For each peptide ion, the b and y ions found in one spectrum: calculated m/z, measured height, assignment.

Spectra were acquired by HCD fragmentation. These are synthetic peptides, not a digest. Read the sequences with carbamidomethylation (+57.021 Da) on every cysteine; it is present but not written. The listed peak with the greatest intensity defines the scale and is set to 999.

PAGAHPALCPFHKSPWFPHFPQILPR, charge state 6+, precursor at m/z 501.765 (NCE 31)
136.589 -- 16 (y2++)
169.097 -- 79 (b2)
175.119 -- 551 (y1)
226.119 -- 130 (b3)
249.674 -- 25 (y4++)
272.172 -- 999 (y2)
297.156 -- 54 (b4)
301.656 -- 78 (b7++)
358.198 -- 52 (b8++)
362.229 -- 153 (y6++)
385.256 -- 428 (y3)
434.215 -- 214 (b5)
438.213 -- 77 (b9++)
462.236 -- 98 (b13+++)
491.247 -- 52 (b14+++)
498.340 -- 303 (y4)
504.293 -- 60 (y8++)
552.819 -- 145 (y9++)
585.624 -- 46 (b16+++)
628.803 -- 49 (b12++)
634.647 -- 86 (b17+++)
692.851 -- 52 (b13++)
712.684 -- 72 (b19+++)
723.451 -- 161 (y6)
736.367 -- 50 (b14++)
761.707 -- 90 (b20+++)
836.744 -- 41 (b22+++)
870.520 -- 49 (y7)

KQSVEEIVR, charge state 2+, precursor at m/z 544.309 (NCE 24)
175.119 -- 86 (y1)
257.161 -- 120 (b2)
274.187 -- 27 (y2)
344.193 -- 20 (b3)
387.271 -- 67 (y3)
443.261 -- 48 (b4)
480.261 -- 158 (y8++)
516.314 -- 80 (y4)
645.357 -- 188 (y5)
744.425 -- 149 (y6)
814.430 -- 22 (b7)
831.457 -- 999 (y7)
913.499 -- 66 (b8)
959.516 -- 790 (y8)

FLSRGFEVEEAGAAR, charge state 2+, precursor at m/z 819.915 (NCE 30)
175.119 -- 757 (y1)
261.160 -- 210 (b2)
374.215 -- 79 (y4)
445.252 -- 837 (y5)
504.293 -- 225 (b4)
574.294 -- 404 (y6)
633.312 -- 106 (b11++)
646.323 -- 107 (y12++)
661.822 -- 78 (b12++)
703.337 -- 245 (y7)
802.405 -- 999 (y8)
837.425 -- 306 (b7)
931.448 -- 91 (y9)
936.494 -- 111 (b8)
1065.536 -- 362 (b9)
1078.516 -- 67 (y10)
1135.538 -- 643 (y11)
1194.579 -- 539 (b10)
1265.616 -- 68 (b11)
1322.638 -- 73 (b12)
1393.675 -- 95 (b13)
1464.712 -- 101 (b14)

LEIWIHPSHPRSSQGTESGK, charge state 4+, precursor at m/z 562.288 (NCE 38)
147.113 -- 199 (y1)
204.134 -- 159 (y2)
243.134 -- 440 (b2)
291.166 -- 232 (y3)
356.218 -- 18 (b3)
420.209 -- 45 (y4)
485.571 -- 49 (y14+++)
531.257 -- 146 (y15+++)
542.297 -- 17 (b4)
567.281 -- 131 (y11++)
578.278 -- 45 (y6)
630.978 -- 22 (y17+++)
635.810 -- 124 (y12++)
679.326 -- 130 (y13++)
706.337 -- 20 (y7)
727.853 -- 999 (y14++)
796.382 -- 150 (y15++)
852.924 -- 45 (y16++)
880.401 -- 16 (y9)
945.964 -- 15 (y17++)
1133.555 -- 172 (y11)
1270.613 -- 46 (y12)
1357.646 -- 31 (y13)
1454.698 -- 95 (y14)

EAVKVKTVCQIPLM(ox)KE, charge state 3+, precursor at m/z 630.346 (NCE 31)
148.060 -- 110 (y1)
201.087 -- 254 (b2)
276.155 -- 271 (y2)
300.155 -- 53 (b3)
317.167 -- 127 (y5++)
373.709 -- 8 (y6++)
423.191 -- 139 (y3)
428.250 -- 15 (b4)
508.284 -- 43 (b9++)
517.754 -- 16 (y8++)
527.319 -- 83 (b5)
536.275 -- 55 (y4)
572.313 -- 104 (b10++)
628.855 -- 175 (b11++)
633.328 -- 999 (y5)
655.414 -- 22 (b6)
677.382 -- 39 (b12++)
681.860 -- 35 (y11++)
731.394 -- 72 (y12++)
733.924 -- 70 (b13++)
746.412 -- 103 (y6)
756.461 -- 16 (b7)
795.441 -- 90 (y13++)
807.441 -- 47 (b14++)
844.976 -- 50 (y14++)
855.530 -- 37 (b8)
874.470 -- 25 (y7)
1015.560 -- 17 (b9)
1034.501 -- 38 (y8)
1143.619 -- 31 (b10)
1234.617 -- 16 (y10)
1256.703 -- 49 (b11)

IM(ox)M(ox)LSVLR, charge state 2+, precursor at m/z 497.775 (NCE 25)
175.119 -- 92 (y1)
261.127 -- 394 (b2)
288.203 -- 75 (y2)
367.715 -- 23 (y6++)
387.271 -- 69 (y3)
408.162 -- 166 (b3)
441.233 -- 867 (y7++)
474.303 -- 311 (y4)
521.246 -- 67 (b4)
587.388 -- 297 (y5)
608.278 -- 15 (b5)
707.347 -- 19 (b6)
734.423 -- 999 (y6)
820.431 -- 7 (b7)
881.458 -- 208 (y7)

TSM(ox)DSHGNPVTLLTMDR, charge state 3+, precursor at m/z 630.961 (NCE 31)
175.119 -- 203 (y1)
189.087 -- 71 (b2)
290.146 -- 27 (y2)
421.186 -- 115 (y3)
423.656 -- 326 (b8++)
472.182 -- 205 (b9++)
521.717 -- 65 (b10++)
522.234 -- 460 (y4)
572.240 -- 103 (b11++)
628.782 -- 29 (b12++)
635.318 -- 438 (y5)
732.262 -- 23 (b7)
748.402 -- 252 (y6)
846.305 -- 613 (b8)
849.450 -- 999 (y7)
851.898 -- 64 (y15++)
948.518 -- 34 (y8)
1042.426 -- 73 (b10)
1045.571 -- 58 (y9)
1143.474 -- 18 (b11)
1256.558 -- 19 (b12)

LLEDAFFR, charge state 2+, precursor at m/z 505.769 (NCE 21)
175.119 -- 21 (y1)
227.175 -- 517 (b2)
270.650 -- 2 (y4++)
322.187 -- 46 (y2)
356.218 -- 65 (b3)
392.685 -- 25 (y6++)
449.227 -- 73 (y7++)
469.256 -- 70 (y3)
471.245 -- 26 (b4)
540.293 -- 74 (y4)
542.282 -- 17 (b5)
655.320 -- 210 (y5)
689.350 -- 7 (b6)
784.362 -- 999 (y6)
836.419 -- 4 (b7)
897.446 -- 120 (y7)

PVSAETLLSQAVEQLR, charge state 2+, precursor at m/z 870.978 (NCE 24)
175.119 -- 181 (y1)
197.128 -- 231 (b2)
284.160 -- 129 (b3)
288.203 -- 195 (y2)
416.262 -- 185 (y3)
484.240 -- 374 (b5)
545.304 -- 217 (y4)
585.288 -- 244 (b6)
644.373 -- 298 (y5)
698.372 -- 287 (b7)
715.410 -- 242 (y6)
811.456 -- 424 (b8)
843.468 -- 340 (y7)
930.500 -- 999 (y8)
1043.584 -- 982 (y9)
1097.584 -- 143 (b11)
1156.668 -- 388 (y10)
1196.652 -- 137 (b12)
1257.716 -- 313 (y11)
1325.695 -- 109 (b13)
1544.828 -- 187 (y14)

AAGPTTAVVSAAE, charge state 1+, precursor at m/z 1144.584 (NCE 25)
219.098 -- 8 (y2)
297.156 -- 16 (b4)
377.167 -- 27 (y4)
398.203 -- 55 (b5)
476.235 -- 28 (y5)
499.251 -- 173 (b6)
570.288 -- 432 (b7)
575.304 -- 57 (y6)
646.341 -- 48 (y7)
669.357 -- 999 (b8)
747.388 -- 30 (y8)
768.425 -- 921 (b9)
855.457 -- 311 (b10)
926.494 -- 390 (b11)
945.489 -- 51 (y10)
997.531 -- 332 (b12)
1002.510 -- 132 (y11)

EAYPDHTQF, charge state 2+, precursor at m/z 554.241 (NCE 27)
166.086 -- 241 (y1)
201.087 -- 253 (b2)
294.145 -- 13 (y2)
364.150 -- 208 (b3)
372.669 -- 360 (y6++)
395.193 -- 18 (y3)
454.201 -- 150 (y7++)
532.251 -- 68 (y4)
647.278 -- 67 (y5)
744.331 -- 999 (y6)
814.337 -- 22 (b7)
907.394 -- 243 (y7)
942.395 -- 34 (b8)
978.432 -- 21 (y8)

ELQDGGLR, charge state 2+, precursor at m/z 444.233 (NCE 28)
175.119 -- 131 (y1)
201.627 -- 14 (y4++)
243.134 -- 91 (b2)
259.140 -- 6 (y5++)
288.203 -- 76 (y2)
323.169 -- 134 (y6++)
345.224 -- 107 (y3)
371.193 -- 31 (b3)
379.711 -- 34 (y7++)
402.246 -- 585 (y4)
517.273 -- 999 (y5)
645.331 -- 702 (y6)
758.416 -- 21 (y7)